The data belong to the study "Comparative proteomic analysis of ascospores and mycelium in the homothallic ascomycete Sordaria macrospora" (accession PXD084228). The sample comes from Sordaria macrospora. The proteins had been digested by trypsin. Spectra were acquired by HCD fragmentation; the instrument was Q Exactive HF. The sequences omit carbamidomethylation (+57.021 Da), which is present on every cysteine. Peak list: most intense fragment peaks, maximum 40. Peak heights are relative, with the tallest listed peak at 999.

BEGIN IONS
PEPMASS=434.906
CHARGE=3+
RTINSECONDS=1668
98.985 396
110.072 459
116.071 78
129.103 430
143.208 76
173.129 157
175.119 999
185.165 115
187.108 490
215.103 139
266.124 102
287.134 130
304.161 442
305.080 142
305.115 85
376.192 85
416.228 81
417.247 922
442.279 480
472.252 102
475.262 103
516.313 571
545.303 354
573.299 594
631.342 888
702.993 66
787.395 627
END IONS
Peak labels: y1 +R at 175.119, y2 +E at 304.161, y3 +I at 417.247, y4 +V at 516.313, y5 +D at 631.342, y7++ +TV at 416.228, b4 at 472.252, b5 +T at 573.299, b7 +VD at 787.395, y2-NH3 at 287.134, a2 at 173.129, a5 at 545.303, int. VD-CO at 187.108, int. VD at 215.103
Peptide: SLRDTVDVIER
Conf.: 99%
Modified residues: none | Chemical formula: C54H95N17O20 | Theoretical neutral mass: 1301.6939 Da | Share of listed intensity explained: 71% | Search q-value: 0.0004 | Taxon: Sordaria macrospora | Precursor neutral mass: 1301.696 Da | Order taken from the database: S1-D4